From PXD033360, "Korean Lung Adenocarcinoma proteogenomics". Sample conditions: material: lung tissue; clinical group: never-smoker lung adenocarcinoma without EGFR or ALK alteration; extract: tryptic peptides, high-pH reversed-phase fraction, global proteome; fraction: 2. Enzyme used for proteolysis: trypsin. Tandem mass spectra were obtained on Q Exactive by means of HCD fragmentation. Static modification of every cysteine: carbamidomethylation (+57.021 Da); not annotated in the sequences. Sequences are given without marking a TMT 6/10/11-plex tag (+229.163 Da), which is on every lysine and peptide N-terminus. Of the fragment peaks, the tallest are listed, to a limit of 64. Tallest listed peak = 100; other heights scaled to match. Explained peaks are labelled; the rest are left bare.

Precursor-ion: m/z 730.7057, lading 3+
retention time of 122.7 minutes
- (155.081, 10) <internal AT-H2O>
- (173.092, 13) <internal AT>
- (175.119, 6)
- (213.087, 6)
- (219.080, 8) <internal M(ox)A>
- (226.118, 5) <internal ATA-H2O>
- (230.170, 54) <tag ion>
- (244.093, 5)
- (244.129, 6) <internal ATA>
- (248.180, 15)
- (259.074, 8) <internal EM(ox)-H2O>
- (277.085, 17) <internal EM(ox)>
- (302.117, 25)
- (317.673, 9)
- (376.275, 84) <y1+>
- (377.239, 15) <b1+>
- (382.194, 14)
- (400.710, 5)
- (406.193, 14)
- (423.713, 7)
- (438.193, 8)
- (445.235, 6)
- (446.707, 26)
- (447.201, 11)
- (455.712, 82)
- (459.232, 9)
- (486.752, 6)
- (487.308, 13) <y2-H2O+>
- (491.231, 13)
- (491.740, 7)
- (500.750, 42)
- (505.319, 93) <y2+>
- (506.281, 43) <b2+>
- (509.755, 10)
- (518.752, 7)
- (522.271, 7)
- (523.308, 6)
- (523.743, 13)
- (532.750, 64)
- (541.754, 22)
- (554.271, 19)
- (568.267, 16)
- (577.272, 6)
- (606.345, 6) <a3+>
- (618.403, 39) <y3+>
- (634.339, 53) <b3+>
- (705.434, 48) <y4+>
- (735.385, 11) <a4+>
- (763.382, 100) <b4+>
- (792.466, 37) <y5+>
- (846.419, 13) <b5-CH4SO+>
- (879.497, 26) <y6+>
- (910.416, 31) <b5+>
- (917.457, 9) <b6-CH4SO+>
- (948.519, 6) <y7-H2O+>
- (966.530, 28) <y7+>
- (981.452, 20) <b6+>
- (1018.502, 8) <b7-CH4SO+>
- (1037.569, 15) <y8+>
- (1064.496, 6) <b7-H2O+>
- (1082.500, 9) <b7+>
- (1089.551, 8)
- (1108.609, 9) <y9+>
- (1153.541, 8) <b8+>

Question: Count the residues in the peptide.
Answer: 16 residues long.

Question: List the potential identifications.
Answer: FEQEM(ox)ATAASSSSLEK, 99%